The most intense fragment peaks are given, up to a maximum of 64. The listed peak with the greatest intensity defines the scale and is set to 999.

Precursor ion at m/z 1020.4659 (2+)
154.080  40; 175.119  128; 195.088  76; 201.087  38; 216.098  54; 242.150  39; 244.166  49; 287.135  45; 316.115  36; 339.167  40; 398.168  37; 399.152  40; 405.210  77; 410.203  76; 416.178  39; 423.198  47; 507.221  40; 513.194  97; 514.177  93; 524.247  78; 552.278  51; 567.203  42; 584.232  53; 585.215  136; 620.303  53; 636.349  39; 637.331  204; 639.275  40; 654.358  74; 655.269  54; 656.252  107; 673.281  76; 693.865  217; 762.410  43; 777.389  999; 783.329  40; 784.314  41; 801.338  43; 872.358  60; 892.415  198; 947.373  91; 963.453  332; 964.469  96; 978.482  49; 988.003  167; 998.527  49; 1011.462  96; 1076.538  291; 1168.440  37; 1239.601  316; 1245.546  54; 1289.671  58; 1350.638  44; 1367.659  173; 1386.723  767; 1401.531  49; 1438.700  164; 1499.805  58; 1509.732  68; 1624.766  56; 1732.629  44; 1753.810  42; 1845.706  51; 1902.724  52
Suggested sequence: QSAEN(+0.98)AAQYIADPQFTER [confident, 99%]
Modified residues: deamidation on N5 | Elemental formula: C87H130N24O33 | Theoretical neutral mass: 2038.9232 Da | Precursor error: -2.9 ppm | Matched intensity: 61% | Bonds covered: 14 of 17 | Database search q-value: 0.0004 | Residues the ladder does not order: Q1-S2, P13-Q14, T16-E17
Ion assignments:
ion	m/z
y1	175.12
int. AE	201.09
b2	216.10
b3	287.14
int. AEN(+0.98)	316.12
b4-H2O	398.17
b4-NH3	399.15
y3	405.21
b4	416.18
b5-H2O	513.19
b5-NH3	514.18
y4	552.28
b6-H2O	584.23
b6-NH3	585.22
y10²⁺	620.30
b7-H2O	655.27
b7-NH3	656.25
b7	673.28
y6	777.39
b8-H2O	783.33
b8-NH3	784.31
b8	801.34
y7	892.42
b9-NH3	947.37
y8	963.45
parent-H2O²⁺	1011.46
y9	1076.54
y10	1239.60
b12-H2O	1245.55
y11-NH3	1350.64
y11	1367.66
y12	1438.70
y13	1509.73
y14	1624.77
y15	1753.81

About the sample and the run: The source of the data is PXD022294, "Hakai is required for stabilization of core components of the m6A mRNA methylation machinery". Sample species: Drosophila melanogaster. Sample details: strain: S2R+; material: cells; genotype: control knockdown (lacZ dsRNA). Proteolysis: trypsin. How were the spectra acquired? On Q Exactive Plus, using HCD.